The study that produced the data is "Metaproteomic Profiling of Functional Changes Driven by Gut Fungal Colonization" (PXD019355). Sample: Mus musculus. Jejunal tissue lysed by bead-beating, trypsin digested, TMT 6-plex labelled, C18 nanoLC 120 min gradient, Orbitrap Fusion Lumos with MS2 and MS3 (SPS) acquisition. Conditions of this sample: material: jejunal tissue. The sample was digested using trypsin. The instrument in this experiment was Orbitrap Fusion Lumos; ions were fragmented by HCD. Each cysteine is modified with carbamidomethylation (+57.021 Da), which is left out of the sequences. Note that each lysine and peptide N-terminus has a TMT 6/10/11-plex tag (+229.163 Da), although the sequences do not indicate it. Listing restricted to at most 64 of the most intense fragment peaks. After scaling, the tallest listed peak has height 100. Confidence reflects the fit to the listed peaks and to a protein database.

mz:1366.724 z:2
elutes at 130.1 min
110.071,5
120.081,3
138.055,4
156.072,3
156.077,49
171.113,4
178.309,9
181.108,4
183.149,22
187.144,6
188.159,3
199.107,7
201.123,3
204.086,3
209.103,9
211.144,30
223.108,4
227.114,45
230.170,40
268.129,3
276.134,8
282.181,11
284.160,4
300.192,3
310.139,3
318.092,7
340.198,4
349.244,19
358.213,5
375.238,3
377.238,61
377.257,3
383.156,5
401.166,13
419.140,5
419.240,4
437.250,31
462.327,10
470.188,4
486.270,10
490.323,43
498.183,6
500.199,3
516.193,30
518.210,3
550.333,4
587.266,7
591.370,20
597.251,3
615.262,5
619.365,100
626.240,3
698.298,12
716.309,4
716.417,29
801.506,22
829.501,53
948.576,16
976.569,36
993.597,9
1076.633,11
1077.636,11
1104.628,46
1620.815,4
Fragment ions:
b3 619.365
b1 377.238
b5 829.501
y1 156.077
b7 1104.628
y2 227.114
b2 490.323
cleaved tag 230.170
b6 976.569
y4 437.250
int. PTSDD 516.193
int. PI 211.144
b4 716.417
a5 801.506
int. PI-CO 183.149
a3 591.370
a1 349.244
a6 948.576
int. PTSD 401.166
a7 iso1 1077.636
a7 1076.633
int. PLA 282.181
a2 462.327
int. PIFQ 486.270
y2-H2O 209.103
int. FQ 276.134
int. PT 199.107
int. SDD 318.092
immonium H 110.071
int. PTSDDV 615.262
int. TSDD 419.140
int. PIF 358.213
y3 340.198
int. PT-CO 171.113
y4-H2O 419.240
y5 550.333
int. VT 201.123
immonium F 120.081
Proposed peptide: FLEPIFQPTSDDVTISYLPLAH [99%]
Modifications: only the fixed ones
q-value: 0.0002
Source protein: Long-chain-fatty-acid--CoA ligase 5 (Acsl5, Q8JZR0)
Residues: 288-309
Protein's organism: Mus musculus
Measured neutral mass: 2731.433 Da
Order not fixed by the main ion series: P8-Y17